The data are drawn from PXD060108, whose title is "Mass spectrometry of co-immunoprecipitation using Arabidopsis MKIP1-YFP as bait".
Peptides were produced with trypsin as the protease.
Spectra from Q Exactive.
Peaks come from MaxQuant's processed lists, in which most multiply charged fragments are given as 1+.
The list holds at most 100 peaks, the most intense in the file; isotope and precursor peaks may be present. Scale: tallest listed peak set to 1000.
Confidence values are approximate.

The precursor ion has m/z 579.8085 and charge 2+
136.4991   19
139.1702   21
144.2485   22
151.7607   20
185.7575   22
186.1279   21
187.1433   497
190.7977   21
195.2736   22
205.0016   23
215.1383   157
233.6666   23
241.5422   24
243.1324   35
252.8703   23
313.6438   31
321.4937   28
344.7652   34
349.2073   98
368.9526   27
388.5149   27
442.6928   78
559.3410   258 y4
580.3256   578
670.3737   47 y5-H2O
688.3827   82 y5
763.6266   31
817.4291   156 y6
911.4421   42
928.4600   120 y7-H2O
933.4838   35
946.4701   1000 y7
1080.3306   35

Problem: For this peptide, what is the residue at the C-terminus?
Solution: Arginine [R].

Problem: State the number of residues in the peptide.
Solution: The peptide has 9 residues.

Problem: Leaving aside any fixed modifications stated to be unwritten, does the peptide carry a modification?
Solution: The answer is no.

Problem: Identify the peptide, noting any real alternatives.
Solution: LVEEEERVR
Conf.: 85%
Lower-ranked matches: other 15%